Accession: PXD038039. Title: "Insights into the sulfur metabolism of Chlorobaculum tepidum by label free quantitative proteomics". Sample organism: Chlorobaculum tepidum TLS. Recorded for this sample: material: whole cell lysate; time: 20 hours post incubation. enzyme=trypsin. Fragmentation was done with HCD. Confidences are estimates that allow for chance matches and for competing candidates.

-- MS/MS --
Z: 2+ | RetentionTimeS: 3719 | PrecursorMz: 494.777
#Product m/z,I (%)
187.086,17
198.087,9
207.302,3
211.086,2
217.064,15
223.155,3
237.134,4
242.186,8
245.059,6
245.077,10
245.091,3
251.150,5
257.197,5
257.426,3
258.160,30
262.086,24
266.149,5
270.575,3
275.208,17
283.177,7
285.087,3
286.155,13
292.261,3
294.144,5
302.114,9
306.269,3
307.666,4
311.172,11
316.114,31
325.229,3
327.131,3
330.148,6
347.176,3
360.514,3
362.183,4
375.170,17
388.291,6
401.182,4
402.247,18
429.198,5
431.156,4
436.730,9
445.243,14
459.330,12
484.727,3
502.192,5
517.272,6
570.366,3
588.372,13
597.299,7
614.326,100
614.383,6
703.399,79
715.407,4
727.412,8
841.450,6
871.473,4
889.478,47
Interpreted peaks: 275.208 [y(2)]; 388.291 [y(3)]; 459.330 [y(4)]; 588.372 [y(5)]; 703.399 [y(6)]; 889.478 [y(7)]; 445.243 [y(7)^2]; 286.155 [b(2)]; 401.182 [b(3)]; 257.197 [y(2)-18]; 570.366 [y(5)-18]; 871.473 [y(7)-18]; 436.730 [y(7)-17^2]; 258.160 [a(2)]; 316.114 [internal DEA]; 429.198 [internal DEAL]; 431.156 [internal WDE]; 502.192 [internal WDEA]
Best candidate: VWDEALKK, probability 0.99
Mods: none | Chemical formula: C46H73N11O13 | Share of listed intensity explained: 45% | Source protein: Vitamin B12-dependent ribonucleotide reductase (CT0578, Q8KEV4) | Protein's organism: Chlorobaculum tepidum | Neutral mass: 987.539 Da | Order taken from the database: none
Likely also present: M(ox)NIPDNLR (2+), giving 262.086 [b(2)]; 375.170 [b(3)]; 402.247 [y(3)]; 517.272 [y(4)]; 614.326 [y(5)]; 727.412 [y(6)]; 841.450 [y(7)]